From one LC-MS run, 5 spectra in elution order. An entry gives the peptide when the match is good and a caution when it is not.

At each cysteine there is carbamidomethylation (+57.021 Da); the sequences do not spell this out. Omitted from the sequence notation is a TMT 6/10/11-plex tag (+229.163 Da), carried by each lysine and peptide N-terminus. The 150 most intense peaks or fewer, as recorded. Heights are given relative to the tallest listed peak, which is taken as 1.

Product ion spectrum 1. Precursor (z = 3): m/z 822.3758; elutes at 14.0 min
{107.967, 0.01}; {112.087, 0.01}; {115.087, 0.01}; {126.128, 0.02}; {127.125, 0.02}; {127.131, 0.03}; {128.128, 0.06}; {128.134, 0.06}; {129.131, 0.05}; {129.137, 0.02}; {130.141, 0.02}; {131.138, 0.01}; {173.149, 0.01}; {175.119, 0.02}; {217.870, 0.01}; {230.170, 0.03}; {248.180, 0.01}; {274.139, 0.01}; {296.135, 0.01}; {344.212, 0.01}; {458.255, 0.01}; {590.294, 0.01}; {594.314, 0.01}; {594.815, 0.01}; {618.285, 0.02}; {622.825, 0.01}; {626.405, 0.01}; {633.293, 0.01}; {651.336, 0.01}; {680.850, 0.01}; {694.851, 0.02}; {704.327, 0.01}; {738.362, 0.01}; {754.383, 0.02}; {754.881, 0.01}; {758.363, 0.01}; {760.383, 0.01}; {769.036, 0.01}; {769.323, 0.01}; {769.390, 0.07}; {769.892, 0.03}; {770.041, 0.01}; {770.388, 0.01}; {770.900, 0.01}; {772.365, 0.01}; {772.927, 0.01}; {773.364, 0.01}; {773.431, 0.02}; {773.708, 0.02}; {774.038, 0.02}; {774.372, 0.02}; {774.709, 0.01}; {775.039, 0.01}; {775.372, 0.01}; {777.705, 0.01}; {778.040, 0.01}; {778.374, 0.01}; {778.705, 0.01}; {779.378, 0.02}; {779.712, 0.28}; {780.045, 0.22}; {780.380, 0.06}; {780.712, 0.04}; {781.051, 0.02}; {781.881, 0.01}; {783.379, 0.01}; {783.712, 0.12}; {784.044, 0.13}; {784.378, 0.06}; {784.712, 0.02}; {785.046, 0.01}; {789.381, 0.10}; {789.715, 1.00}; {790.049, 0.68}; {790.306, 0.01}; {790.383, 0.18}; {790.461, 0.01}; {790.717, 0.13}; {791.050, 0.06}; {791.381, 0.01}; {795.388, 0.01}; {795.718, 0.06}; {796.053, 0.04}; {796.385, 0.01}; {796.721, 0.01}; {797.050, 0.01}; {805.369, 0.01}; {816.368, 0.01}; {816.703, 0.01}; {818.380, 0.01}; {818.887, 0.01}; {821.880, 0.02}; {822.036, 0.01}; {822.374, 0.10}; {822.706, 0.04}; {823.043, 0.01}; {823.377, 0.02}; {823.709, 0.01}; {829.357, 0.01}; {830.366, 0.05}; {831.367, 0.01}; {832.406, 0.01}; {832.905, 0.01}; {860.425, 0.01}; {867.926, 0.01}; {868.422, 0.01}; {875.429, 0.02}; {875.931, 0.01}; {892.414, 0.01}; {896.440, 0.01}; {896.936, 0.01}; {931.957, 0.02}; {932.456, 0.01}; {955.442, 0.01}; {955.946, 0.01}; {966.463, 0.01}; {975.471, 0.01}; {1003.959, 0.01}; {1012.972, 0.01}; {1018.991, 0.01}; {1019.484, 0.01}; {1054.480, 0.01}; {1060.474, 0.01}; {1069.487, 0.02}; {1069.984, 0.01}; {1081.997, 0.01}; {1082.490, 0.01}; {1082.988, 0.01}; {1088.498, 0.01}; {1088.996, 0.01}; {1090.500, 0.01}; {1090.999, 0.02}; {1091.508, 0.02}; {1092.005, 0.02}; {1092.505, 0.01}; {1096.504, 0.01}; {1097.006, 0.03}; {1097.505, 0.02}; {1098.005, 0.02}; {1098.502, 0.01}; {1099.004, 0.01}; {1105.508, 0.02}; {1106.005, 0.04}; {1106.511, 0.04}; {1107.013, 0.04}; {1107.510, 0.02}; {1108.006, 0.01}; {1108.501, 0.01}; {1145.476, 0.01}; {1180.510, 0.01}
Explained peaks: 175.12 [y1+] | 818.38 [y15++] | 344.21 [b1+] | 458.26 [b2+] | 618.29 [b3+] | 830.37 [b5+] | 594.31 [b6++] | 622.83 [b7++] | 651.34 [b8++] | 694.85 [b9++] | 738.36 [b10++] | 781.88 [b11++] | 832.41 [b12++] | 867.93 [b13++] | 896.44 [b14++] | 931.96 [b15++] | 975.47 [b16++] | 633.29 [y7-H3PO4+] | 704.33 [y8-H3PO4+] | 892.41 [y10-H3PO4+] | 1180.51 [y14-H3PO4+] | 769.39 [y15-H3PO4++] | 875.43 [y17-H3PO4++] | 955.44 [y18-H3PO4++] | 773.36 [b11-NH3++] | 966.46 [b16-H2O++] | 1097.01 [b19-H3PO4++] | 590.29 [a3+] | 789.72 [prec-H3PO4+++] | 816.37 [prec-H2O+++] | 822.37 [prec+++] | 112.09 [imm. R-NH3] | 230.17 [cleaved tag] | 126.13 [reporter ion] | 127.13 [reporter ion] | 127.13 [reporter ion] | 128.13 [reporter ion] | 128.13 [reporter ion] | 129.13 [reporter ion] | 129.14 [reporter ion] | 130.14 [reporter ion] | 131.14 [reporter ion] | 594.82 [b6++ 13C] | 769.89 [y15-H3PO4++ 13C] | 770.39 [y15-H3PO4++ 13C2] | 790.05 [prec-H3PO4+++ 13C] | 790.38 [prec-H3PO4+++ 13C2] | 790.72 [prec-H3PO4+++ 13C3] | 816.70 [prec-H2O+++ 13C] | 818.89 [y15++ 13C] | 822.71 [prec+++ 13C] | 823.04 [prec+++ 13C2] | 823.38 [prec+++ 13C3] | 831.37 [b5+ 13C] | 832.91 [b12++ 13C] | 868.42 [b13++ 13C] | 875.93 [y17-H3PO4++ 13C] | 896.94 [b14++ 13C] | 932.46 [b15++ 13C] | 955.95 [y18-H3PO4++ 13C] | 1097.51 [b19-H3PO4++ 13C] | 1098.01 [b19-H3PO4++ 13C2] | 1098.50 [b19-H3PO4++ 13C3]
Candidates:
  NNCPDKGGSSSTAGASS(ph)SSR (confidence 30%)
  NNCPDKGGSSSTAGASSSS(ph)R (confidence 25%)
  NNCPDKGGSSSTAGASSS(ph)SR (confidence 25%)
  NNCPDKGGSSSTAGAS(ph)SSSR (confidence 20%)
Organism: Danio rerio; Observed mass: 2464.106 Da

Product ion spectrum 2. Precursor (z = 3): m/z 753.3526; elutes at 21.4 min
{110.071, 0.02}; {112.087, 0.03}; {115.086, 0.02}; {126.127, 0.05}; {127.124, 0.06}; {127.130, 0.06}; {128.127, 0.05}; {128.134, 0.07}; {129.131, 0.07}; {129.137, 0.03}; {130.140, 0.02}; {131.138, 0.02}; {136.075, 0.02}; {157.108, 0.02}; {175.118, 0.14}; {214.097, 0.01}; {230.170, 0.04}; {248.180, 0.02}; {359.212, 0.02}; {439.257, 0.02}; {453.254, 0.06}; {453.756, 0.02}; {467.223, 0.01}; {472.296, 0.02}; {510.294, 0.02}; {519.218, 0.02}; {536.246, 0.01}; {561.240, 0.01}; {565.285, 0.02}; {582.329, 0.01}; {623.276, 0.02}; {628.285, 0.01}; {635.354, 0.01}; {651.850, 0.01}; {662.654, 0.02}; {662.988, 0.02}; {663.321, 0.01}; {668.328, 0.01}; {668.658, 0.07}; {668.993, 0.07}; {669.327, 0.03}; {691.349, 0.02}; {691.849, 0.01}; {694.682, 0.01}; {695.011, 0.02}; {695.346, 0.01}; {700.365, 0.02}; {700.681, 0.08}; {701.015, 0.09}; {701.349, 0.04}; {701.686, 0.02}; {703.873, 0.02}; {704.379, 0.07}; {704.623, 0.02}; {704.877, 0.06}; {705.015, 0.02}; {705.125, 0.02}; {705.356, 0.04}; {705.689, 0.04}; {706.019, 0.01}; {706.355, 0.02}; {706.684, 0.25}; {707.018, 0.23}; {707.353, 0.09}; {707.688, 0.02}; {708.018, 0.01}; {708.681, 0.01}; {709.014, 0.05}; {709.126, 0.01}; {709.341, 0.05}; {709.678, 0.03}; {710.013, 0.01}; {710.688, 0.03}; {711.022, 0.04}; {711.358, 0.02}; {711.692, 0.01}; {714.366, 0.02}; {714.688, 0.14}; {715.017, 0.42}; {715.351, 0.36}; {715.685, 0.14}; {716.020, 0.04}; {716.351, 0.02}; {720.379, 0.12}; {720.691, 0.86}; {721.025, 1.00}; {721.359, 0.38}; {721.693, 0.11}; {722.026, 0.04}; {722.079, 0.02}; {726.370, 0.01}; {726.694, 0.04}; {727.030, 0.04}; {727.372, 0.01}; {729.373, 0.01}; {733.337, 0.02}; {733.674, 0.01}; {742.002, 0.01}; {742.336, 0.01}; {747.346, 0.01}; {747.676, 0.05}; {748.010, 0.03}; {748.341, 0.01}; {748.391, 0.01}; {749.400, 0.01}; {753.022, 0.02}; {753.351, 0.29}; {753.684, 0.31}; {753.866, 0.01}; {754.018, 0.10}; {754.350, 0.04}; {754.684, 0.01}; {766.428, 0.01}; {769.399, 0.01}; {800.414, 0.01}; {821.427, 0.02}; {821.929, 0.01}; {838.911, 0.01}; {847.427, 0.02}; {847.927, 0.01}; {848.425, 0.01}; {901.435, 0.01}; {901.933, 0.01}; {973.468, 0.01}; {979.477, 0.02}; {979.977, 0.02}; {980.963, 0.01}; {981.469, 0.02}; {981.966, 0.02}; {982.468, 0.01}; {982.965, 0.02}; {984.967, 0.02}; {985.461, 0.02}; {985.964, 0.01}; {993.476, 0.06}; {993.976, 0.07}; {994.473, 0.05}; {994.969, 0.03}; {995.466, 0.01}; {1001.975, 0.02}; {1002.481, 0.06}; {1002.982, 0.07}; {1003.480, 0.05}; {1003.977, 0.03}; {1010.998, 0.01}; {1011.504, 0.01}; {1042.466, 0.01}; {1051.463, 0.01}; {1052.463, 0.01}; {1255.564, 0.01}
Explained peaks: 175.12 [y1+] | 467.22 [y3+] | 359.21 [b1+] | 472.30 [b2+] | 635.35 [b3+] | 453.25 [b5++] | 691.35 [b9++] | 769.40 [b10++] | 1042.47 [b14++] | 157.11 [y1-H2O+] | 536.25 [y4-H3PO4+] | 623.28 [y5-H3PO4+] | 1255.56 [y10-H3PO4+] | 628.29 [y10-H3PO4++] | 901.44 [y14-H3PO4++] | 847.43 [b12-H3PO4++] | 993.48 [b14-H3PO4++] | 720.69 [prec-H3PO4+++] | 747.35 [prec-H2O+++] | 747.68 [prec-NH3+++] | 753.35 [prec+++] | 112.09 [imm. R-NH3] | 136.08 [imm. Y] | 230.17 [cleaved tag] | 126.13 [reporter ion] | 127.12 [reporter ion] | 127.13 [reporter ion] | 128.13 [reporter ion] | 128.13 [reporter ion] | 129.13 [reporter ion] | 129.14 [reporter ion] | 130.14 [reporter ion] | 131.14 [reporter ion] | 453.76 [b5++ 13C] | 691.85 [b9++ 13C] | 721.03 [prec-H3PO4+++ 13C] | 721.36 [prec-H3PO4+++ 13C2] | 721.69 [prec-H3PO4+++ 13C3] | 748.01 [prec-NH3+++ 13C] | 748.34 [prec-NH3+++ 13C2] | 753.68 [prec+++ 13C] | 754.02 [prec+++ 13C2] | 754.35 [prec+++ 13C3] | 847.93 [b12-H3PO4++ 13C] | 848.43 [b12-H3PO4++ 13C2] | 901.93 [y14-H3PO4++ 13C] | 993.98 [b14-H3PO4++ 13C] | 994.47 [b14-H3PO4++ 13C2] | 994.97 [b14-H3PO4++ 13C3]
Candidates:
  ELYNRPSYERSS(ph)YER (confidence 75%)
  ELYNRPSYERS(ph)SYER (confidence 25%)
Organism: Danio rerio; Observed mass: 2257.036 Da

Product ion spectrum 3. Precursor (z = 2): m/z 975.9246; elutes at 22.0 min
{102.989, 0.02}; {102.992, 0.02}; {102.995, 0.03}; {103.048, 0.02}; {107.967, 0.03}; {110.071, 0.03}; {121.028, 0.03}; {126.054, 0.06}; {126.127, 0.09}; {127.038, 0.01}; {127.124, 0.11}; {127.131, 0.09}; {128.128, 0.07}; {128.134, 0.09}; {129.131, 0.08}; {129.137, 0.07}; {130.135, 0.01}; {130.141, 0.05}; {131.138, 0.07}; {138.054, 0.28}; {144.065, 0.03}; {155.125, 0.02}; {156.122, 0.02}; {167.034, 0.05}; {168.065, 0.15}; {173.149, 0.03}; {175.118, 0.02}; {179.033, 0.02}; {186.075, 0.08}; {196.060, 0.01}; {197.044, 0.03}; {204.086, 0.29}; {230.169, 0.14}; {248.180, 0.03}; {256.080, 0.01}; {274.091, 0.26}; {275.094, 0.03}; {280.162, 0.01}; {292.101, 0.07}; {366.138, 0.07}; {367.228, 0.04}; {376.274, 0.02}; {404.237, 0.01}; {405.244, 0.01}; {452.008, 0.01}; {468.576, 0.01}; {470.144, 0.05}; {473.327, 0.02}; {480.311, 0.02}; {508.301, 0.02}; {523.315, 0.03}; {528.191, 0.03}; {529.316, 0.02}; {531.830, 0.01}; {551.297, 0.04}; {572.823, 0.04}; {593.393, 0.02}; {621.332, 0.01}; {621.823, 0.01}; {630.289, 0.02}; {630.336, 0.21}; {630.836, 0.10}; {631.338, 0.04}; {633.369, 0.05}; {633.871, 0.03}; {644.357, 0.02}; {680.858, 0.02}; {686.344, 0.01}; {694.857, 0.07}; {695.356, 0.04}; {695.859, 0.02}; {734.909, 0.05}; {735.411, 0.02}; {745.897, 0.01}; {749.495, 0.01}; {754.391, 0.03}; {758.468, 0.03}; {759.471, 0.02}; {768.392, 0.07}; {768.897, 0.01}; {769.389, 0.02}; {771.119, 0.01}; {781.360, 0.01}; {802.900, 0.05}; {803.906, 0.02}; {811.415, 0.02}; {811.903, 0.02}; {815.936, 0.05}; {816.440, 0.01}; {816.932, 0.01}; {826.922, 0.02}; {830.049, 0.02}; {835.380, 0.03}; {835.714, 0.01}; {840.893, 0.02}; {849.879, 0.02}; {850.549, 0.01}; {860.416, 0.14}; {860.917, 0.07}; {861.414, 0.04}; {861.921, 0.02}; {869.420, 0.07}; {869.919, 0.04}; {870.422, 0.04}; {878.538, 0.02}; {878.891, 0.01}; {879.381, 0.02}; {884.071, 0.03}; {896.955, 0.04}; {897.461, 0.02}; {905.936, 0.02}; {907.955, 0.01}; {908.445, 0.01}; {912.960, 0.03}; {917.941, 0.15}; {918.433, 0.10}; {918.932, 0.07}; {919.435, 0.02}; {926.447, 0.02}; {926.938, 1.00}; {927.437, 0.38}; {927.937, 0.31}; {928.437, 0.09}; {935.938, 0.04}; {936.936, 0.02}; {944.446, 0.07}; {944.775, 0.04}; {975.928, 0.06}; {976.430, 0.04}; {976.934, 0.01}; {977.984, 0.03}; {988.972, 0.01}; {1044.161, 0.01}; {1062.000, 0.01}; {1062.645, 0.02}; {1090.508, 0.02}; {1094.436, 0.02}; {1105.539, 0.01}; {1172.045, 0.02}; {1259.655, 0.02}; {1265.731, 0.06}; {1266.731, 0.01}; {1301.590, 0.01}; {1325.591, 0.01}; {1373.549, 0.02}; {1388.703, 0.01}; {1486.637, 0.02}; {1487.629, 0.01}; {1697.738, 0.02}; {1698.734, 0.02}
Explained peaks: 367.23 [b1+] | 480.31 [b2+] | 593.39 [b3+] | 749.50 [b4+] | 878.54 [b5+] | 508.30 [b6++] | 572.82 [b7++] | 1259.66 [b8+] | 630.34 [b8++] | 1388.70 [b9+] | 694.86 [b9++] | 768.39 [b10++] | 1373.55 [y11-H3PO4+] | 1486.64 [y12-H3PO4+] | 621.33 [b8-H2O++] | 621.82 [b8-NH3++] | 686.34 [b9-NH3++] | 802.90 [b11-H3PO4++] | 860.42 [b12-H3PO4++] | 926.94 [prec-H3PO4++] | 110.07 [imm. H] | 230.17 [cleaved tag] | 126.13 [reporter ion] | 127.12 [reporter ion] | 127.13 [reporter ion] | 128.13 [reporter ion] | 128.13 [reporter ion] | 129.13 [reporter ion] | 129.14 [reporter ion] | 130.14 [reporter ion] | 130.14 [reporter ion] | 131.14 [reporter ion] | 630.84 [b8++ 13C] | 631.34 [b8++ 13C2] | 695.36 [b9++ 13C] | 695.86 [b9++ 13C2] | 768.90 [b10++ 13C] | 860.92 [b12-H3PO4++ 13C] | 861.41 [b12-H3PO4++ 13C2] | 861.92 [b12-H3PO4++ 13C3] | 927.44 [prec-H3PO4++ 13C] | 927.94 [prec-H3PO4++ 13C2] | 928.44 [prec-H3PO4++ 13C3] | 1487.63 [y12-H3PO4+ 13C]
Candidates:
  HLIREHEDEFS(ph)DD (confidence 99%)
Modifications: phosphorylation on S11; Molecular formula: C77[13C]4H121N21[15N]O32P; Organism: Danio rerio; Observed mass: 1949.835 Da

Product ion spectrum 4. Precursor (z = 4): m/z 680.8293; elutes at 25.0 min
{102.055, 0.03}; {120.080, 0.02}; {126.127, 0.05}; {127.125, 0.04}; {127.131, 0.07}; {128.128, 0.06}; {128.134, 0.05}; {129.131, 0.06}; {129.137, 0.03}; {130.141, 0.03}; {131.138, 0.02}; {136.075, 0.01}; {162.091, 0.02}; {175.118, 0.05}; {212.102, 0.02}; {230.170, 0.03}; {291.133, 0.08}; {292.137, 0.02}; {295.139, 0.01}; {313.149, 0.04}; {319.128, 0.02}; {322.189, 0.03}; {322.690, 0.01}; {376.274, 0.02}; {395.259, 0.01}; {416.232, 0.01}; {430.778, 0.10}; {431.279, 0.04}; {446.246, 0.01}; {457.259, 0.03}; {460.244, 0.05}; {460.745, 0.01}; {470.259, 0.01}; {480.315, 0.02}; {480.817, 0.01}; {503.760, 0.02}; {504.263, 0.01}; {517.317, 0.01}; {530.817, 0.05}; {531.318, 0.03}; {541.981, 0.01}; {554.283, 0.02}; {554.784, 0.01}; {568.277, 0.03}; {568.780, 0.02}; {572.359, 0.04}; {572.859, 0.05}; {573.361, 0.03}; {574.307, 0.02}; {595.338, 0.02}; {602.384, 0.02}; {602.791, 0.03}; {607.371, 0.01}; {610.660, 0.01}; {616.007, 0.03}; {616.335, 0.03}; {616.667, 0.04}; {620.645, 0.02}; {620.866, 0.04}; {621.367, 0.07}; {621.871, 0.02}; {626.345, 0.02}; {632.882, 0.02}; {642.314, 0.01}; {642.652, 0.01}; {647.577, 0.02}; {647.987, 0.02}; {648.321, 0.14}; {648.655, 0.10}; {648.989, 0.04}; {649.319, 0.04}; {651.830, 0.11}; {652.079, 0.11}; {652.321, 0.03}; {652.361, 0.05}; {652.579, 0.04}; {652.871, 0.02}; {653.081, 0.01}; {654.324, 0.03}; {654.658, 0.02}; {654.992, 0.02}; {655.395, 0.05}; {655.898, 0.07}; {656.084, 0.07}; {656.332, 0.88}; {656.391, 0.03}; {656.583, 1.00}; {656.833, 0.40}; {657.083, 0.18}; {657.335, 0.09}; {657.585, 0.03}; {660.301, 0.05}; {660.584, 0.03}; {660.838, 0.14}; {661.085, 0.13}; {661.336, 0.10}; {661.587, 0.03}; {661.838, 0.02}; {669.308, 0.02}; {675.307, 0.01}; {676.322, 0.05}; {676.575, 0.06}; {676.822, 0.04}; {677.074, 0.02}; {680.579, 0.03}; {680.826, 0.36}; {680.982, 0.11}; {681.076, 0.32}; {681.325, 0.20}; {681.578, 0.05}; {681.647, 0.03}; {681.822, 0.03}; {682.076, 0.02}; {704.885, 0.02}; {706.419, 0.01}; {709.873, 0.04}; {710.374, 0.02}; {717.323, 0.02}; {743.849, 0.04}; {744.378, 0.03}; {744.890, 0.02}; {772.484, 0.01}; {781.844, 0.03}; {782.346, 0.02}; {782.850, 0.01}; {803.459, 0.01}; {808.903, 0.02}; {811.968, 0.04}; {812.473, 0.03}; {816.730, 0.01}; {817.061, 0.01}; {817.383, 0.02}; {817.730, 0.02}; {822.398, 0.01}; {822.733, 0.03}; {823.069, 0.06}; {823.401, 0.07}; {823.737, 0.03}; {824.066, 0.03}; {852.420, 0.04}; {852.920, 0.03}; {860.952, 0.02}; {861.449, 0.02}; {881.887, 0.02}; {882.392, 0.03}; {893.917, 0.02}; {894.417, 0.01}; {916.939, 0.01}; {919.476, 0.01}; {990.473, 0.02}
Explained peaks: 175.12 [y1+] | 395.26 [y5++] | 430.78 [y6++] | 530.82 [y8++] | 595.34 [y9++] | 652.36 [y10++] | 709.87 [y11++] | 322.19 [b3++] | 919.48 [b5+] | 460.24 [b5++] | 503.76 [b6++] | 568.28 [b7++] | 602.38 [y3-NH3+] | 772.48 [y5-NH3+] | 744.38 [y12-H3PO4++] | 808.90 [y13-H3PO4++] | 852.42 [y14-H3PO4++] | 916.94 [y15-H3PO4++] | 990.47 [y16-H3PO4++] | 626.35 [b3-NH3+] | 602.79 [b8-H3PO4++] | 660.30 [b9-H3PO4++] | 717.32 [b10-H3PO4++] | 781.84 [b11-H3PO4++] | 881.89 [b13-H3PO4++] | 656.33 [prec-H3PO4++++] | 676.32 [prec-H2O++++] | 676.58 [prec-NH3++++] | 680.83 [prec++++] | 102.06 [imm. E] | 120.08 [imm. F] | 230.17 [cleaved tag] | 126.13 [reporter ion] | 127.13 [reporter ion] | 127.13 [reporter ion] | 128.13 [reporter ion] | 128.13 [reporter ion] | 129.13 [reporter ion] | 129.14 [reporter ion] | 130.14 [reporter ion] | 131.14 [reporter ion] | 322.69 [b3++ 13C] | 431.28 [y6++ 13C] | 460.75 [b5++ 13C] | 504.26 [b6++ 13C] | 531.32 [y8++ 13C] | 568.78 [b7++ 13C] | 656.58 [prec-H3PO4++++ 13C] | 656.83 [prec-H3PO4++++ 13C2] | 657.08 [prec-H3PO4++++ 13C3] | 676.82 [prec-NH3++++ 13C] | 677.07 [prec-NH3++++ 13C2] | 681.08 [prec++++ 13C] | 681.33 [prec++++ 13C2] | 681.58 [prec++++ 13C3] | 710.37 [y11++ 13C] | 782.35 [b11-H3PO4++ 13C] | 782.85 [b11-H3PO4++ 13C2] | 852.92 [y14-H3PO4++ 13C] | 882.39 [b13-H3PO4++ 13C]
Candidates:
  RQEFESES(ph)DNEAEAGLSKR (confidence 98%)
Modifications: phosphorylation on S8; Molecular formula: C104[13C]8H181N30[15N]2O44P; Organism: Danio rerio; Observed mass: 2719.288 Da

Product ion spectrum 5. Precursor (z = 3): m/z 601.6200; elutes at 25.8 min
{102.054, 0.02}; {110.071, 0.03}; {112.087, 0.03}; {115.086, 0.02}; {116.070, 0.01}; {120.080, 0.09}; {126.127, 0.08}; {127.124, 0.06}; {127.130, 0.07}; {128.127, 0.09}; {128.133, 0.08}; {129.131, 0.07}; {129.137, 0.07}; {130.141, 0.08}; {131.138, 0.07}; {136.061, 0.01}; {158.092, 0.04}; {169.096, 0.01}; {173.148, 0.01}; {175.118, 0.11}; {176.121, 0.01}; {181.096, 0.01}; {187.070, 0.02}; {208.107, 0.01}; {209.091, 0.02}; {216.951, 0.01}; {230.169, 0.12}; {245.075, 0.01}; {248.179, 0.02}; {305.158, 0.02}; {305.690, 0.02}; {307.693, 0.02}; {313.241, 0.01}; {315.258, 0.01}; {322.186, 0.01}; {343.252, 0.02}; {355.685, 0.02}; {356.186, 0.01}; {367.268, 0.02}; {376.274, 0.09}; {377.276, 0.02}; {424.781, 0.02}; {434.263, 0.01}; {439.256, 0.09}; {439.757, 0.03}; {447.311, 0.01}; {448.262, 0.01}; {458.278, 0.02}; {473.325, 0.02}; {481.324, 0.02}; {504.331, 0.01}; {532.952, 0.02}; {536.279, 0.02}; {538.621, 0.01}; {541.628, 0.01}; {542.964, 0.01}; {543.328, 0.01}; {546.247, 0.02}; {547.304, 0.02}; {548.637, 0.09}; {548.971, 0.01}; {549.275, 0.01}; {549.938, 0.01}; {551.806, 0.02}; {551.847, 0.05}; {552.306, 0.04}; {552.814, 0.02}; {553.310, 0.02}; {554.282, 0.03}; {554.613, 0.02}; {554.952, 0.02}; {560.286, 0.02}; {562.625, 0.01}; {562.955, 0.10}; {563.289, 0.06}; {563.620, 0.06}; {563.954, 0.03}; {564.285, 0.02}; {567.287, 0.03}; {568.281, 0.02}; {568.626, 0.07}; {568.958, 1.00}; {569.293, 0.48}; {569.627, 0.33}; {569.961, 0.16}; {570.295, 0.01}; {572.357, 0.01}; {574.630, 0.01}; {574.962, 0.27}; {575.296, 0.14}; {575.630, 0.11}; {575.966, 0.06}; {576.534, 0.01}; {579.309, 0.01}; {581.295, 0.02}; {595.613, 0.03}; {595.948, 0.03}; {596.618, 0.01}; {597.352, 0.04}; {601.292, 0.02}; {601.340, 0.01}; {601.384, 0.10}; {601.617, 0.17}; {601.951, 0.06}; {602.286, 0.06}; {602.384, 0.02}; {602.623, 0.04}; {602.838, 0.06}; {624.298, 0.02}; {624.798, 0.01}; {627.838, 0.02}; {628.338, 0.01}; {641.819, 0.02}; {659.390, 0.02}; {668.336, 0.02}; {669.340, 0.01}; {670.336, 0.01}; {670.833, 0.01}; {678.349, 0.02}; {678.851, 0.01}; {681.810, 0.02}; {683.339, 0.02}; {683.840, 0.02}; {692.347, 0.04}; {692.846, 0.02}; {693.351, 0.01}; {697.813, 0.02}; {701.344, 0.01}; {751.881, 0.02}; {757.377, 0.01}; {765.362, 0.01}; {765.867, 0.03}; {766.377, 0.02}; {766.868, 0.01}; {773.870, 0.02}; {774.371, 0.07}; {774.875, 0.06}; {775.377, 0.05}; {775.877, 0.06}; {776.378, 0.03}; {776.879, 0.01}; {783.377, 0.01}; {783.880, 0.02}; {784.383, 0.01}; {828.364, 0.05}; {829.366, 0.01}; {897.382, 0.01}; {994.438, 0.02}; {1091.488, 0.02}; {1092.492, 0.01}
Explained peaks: 175.12 [y1+] | 322.19 [y2+] | 567.29 [y5+] | 668.34 [y6+] | 828.36 [y7+] | 343.25 [b1+] | 458.28 [b2+] | 307.69 [b3++] | 158.09 [y1-NH3+] | 305.16 [y2-NH3+] | 549.28 [y5-H2O+] | 897.38 [y8-H3PO4+] | 994.44 [y9-H3PO4+] | 1091.49 [y10-H3PO4+] | 546.25 [y10-H3PO4++] | 624.30 [y11-H3PO4++] | 597.35 [b3-NH3+] | 439.26 [b6-H3PO4++] | 641.82 [b10-H3PO4++] | 681.81 [b10-H2O++] | 692.35 [b11-H3PO4++] | 315.26 [a1+] | 568.96 [prec-H3PO4+++] | 595.61 [prec-H2O+++] | 601.62 [prec+++] | 112.09 [imm. R-NH3] | 120.08 [imm. F] | 230.17 [cleaved tag] | 126.13 [reporter ion] | 127.12 [reporter ion] | 127.13 [reporter ion] | 128.13 [reporter ion] | 128.13 [reporter ion] | 129.13 [reporter ion] | 129.14 [reporter ion] | 130.14 [reporter ion] | 131.14 [reporter ion] | 176.12 [y1+ 13C] | 439.76 [b6-H3PO4++ 13C] | 569.29 [prec-H3PO4+++ 13C] | 569.63 [prec-H3PO4+++ 13C2] | 569.96 [prec-H3PO4+++ 13C3] | 595.95 [prec-H2O+++ 13C] | 601.95 [prec+++ 13C] | 602.29 [prec+++ 13C2] | 602.62 [prec+++ 13C3] | 624.80 [y11-H3PO4++ 13C] | 669.34 [y6+ 13C] | 692.85 [b11-H3PO4++ 13C] | 693.35 [b11-H3PO4++ 13C2] | 829.37 [y7+ 13C] | 1092.49 [y10-H3PO4+ 13C]
Candidates:
  IDRPPS(ph)CTGSTFR (confidence 99%)
Modifications: phosphorylation on S6; Molecular formula: C70[13C]4H121N21[15N]O26PS; Organism: Danio rerio; Observed mass: 1801.838 Da

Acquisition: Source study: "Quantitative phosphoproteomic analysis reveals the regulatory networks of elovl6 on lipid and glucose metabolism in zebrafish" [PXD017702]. The sample comes from Danio rerio. Conditions of this sample: material: liver; extract: IMAC phosphopeptide enrichment; tmt mix: wild type and elovl6 knockout livers. The enzyme used for digestion was trypsin. Spectra were recorded on Q Exactive Plus using HCD fragmentation.